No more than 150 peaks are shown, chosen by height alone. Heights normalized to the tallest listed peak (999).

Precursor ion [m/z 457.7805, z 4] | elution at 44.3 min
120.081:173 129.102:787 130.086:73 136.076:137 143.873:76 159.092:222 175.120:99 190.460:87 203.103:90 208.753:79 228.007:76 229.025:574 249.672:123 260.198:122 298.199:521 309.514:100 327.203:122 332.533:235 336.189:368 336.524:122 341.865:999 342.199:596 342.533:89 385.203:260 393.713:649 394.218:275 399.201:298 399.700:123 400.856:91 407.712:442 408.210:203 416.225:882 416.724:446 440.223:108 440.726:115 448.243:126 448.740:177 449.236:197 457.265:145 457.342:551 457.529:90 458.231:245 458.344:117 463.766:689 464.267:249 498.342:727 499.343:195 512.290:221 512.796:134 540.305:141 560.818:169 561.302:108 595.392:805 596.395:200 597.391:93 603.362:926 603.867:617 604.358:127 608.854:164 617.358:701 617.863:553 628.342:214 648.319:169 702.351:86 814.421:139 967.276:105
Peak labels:
y1 +R: 175.120
y4 +PIL: 498.342
y4^2+: 249.672
y5 +P: 595.392
y5^2+: 298.199
b9^2+: 463.766
b9^3+: 309.514
b10^2+ +P: 512.290
b10^3+: 341.865
b11^2+ +P: 560.818
b12^2+ +L: 617.358
b12-NH3^2+: 608.854
b10^3+ iso1: 342.199
b10^3+ iso2: 342.533
b9^2+ iso1: 464.267
y4 iso1: 499.343
b10^2+ iso1: 512.796
y5 iso1: 596.395
b12^2+ iso1: 617.863
Candidate peptides:
  KTNRAARGAPPLPPILR (prob. 90%)
Calculated mass: 1827.0955 Da
Error: -1.4 ppm
Intensity explained: 39%
Bonds covered: 6 of 16
Source protein: WAS/WASL-interacting protein family member 2 (WIPF2, Q8TF74)
Position in protein: 424-440
Organism: Homo sapiens
Observed mass: 1827.093 Da
Stretches of unproven order: K1-A9, P14-L16

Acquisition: In terms of species, the sample is from Homo sapiens. Conditions of this sample: material: frontal cortex; clinical group: Alzheimer's disease. The protein sample was treated with Lys-N for digestion. For these measurements the instrument was Orbitrap Eclipse and fragmentation was done by HCD.